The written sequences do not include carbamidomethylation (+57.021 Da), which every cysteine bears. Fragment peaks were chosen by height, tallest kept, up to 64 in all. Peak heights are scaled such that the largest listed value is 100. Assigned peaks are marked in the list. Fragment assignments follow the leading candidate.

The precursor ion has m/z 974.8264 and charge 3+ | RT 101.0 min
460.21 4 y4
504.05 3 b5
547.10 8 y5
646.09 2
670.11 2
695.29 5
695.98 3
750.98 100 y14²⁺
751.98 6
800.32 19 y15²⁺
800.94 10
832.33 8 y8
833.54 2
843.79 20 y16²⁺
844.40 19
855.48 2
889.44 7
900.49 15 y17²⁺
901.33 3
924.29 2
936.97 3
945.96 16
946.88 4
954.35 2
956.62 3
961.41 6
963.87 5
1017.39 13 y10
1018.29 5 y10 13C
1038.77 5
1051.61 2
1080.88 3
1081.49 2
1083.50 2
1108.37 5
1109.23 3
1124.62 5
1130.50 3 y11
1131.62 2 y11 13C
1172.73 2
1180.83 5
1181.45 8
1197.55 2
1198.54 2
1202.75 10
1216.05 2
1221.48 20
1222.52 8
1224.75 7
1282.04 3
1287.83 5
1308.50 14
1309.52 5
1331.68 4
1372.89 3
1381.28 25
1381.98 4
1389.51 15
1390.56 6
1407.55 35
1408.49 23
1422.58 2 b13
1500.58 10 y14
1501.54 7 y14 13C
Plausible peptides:
* GLYGIN[+0.9840]EDIFLSVPCILGQN[+0.9840]GISDVVK | 0.45
* GLYGINEDIFLSVPCILGQN[+0.9840]GISDVVK via the M+1 peak | 0.15
Neutral mass: 2921.457 Da

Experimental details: Cleavage enzyme: trypsin. Fragmentation was carried out by CID. The fragment scans are low resolution (about ±0.5 m/z).